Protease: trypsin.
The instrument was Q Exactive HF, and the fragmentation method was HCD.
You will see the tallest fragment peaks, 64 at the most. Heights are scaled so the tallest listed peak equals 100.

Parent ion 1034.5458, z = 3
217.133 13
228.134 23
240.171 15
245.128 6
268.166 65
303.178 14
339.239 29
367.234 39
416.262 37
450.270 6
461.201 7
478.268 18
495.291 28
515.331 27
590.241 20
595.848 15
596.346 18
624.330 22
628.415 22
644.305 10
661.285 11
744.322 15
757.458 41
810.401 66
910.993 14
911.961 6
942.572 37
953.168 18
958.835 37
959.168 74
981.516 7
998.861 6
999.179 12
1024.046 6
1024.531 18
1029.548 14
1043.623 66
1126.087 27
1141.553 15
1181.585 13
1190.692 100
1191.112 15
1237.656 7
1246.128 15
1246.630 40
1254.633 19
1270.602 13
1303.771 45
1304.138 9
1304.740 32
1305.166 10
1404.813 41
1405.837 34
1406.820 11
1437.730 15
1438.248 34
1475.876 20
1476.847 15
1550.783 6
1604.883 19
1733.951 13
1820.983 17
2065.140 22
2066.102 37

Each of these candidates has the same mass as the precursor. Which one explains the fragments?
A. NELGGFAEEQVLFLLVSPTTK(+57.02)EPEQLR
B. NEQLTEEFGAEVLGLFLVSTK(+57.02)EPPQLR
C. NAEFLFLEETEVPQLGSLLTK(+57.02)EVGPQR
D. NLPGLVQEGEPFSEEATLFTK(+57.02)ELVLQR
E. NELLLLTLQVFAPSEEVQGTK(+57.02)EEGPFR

NLPGLVQEGEPFSEEATLFTK(+57.02)ELVLQR, candidate D.

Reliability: 0.90
Peak annotations:
- 303.178: y2 +QR
- 416.262: y3 +L
- 515.331: y4 +V
- 628.415: y5 +L
- 757.458: y6 +E
- 942.572: y7 +K(+57.02)
- 1043.623: y8 +T
- 1190.692: y9 +F
- 595.848: y9 2+
- 1303.771: y10 +L
- 1404.813: y11 +T
- 1475.876: y12 +A
- 1604.883: y13 +E
- 1733.951: y14 +E
- 1820.983: y15 +S
- 910.993: y15 2+
- 1126.087: y19 2+
- 1254.633: y21 2+ +QE
- 1437.730: y25 2+
- 958.835: y25 3+
- 228.134: b2 +NL
- 495.291: b5 +PGL
- 1024.046: y17-H2O 2+
- 1024.531: y17-NH3 2+
- 1181.585: y20-H2O 2+
- 1246.128: y21-NH3 2+
- 478.268: b5-NH3
- 217.133: int(PF-CO)
- 245.128: int(PF)
- 268.166: int(LPG)
- 367.234: int(PGLV)
- 461.201: int(EPFS)
- 661.285: int(PFSEEA)
- 596.346: y9 2+ isotope
- 959.168: y25 3+ isotope
- 1246.630: y21-NH3 2+ isotope